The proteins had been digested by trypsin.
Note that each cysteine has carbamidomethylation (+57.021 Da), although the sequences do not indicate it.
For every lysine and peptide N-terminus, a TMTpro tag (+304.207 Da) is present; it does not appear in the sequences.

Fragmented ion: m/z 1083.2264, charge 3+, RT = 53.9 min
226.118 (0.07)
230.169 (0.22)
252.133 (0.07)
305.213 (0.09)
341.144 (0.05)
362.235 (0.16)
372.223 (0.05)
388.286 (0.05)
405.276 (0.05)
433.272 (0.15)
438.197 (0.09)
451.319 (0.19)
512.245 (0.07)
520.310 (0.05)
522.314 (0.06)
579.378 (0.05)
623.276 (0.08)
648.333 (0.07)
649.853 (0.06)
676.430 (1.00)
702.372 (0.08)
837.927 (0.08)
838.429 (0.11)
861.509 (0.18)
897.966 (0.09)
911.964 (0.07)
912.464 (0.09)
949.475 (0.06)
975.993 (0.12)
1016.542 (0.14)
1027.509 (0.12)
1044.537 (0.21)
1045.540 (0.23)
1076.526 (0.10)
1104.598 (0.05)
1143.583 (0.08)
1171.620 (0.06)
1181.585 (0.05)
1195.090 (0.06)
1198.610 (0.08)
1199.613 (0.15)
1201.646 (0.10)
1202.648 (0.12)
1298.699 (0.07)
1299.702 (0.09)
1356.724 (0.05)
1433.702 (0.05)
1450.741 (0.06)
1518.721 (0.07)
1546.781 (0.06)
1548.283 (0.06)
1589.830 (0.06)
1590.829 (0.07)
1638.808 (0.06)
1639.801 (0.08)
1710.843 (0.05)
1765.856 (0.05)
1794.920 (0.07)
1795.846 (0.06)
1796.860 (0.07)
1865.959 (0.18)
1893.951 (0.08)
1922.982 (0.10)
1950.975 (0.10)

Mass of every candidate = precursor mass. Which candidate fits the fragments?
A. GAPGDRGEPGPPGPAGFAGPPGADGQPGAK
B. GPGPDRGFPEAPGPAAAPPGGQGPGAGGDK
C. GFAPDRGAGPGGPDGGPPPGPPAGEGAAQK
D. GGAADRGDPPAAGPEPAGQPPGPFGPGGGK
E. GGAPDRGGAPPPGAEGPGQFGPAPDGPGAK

Best fit: A

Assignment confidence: 99%
Ions assigned: 226.118 (int. QP) | 252.133 (int. PGP) | 305.213 (tag ion) | 341.144 (int. APGD) | 362.235 (b1) | 405.276 (a2) | 433.272 (b2) | 438.197 (int. PPGAD) | 451.319 (y1) | 579.378 (y3) | 648.333 (b11(2+)) | 649.853 (y11(2+)) | 676.430 (y4) | 702.372 (b5) | 837.927 (b16(2+)) | 838.429 (b16(2+) 13C) | 861.509 (y6) | 1016.542 (a8) | 1027.509 (b8-NH3) | 1044.537 (b8) | 1045.540 (y21-NH3(2+)) | 1104.598 (y9) | 1181.585 (b10-NH3) | 1198.610 (b10) | 1201.646 (y10) | 1202.648 (y10 13C) | 1298.699 (y11) | 1299.702 (y11 13C) | 1546.781 (b14)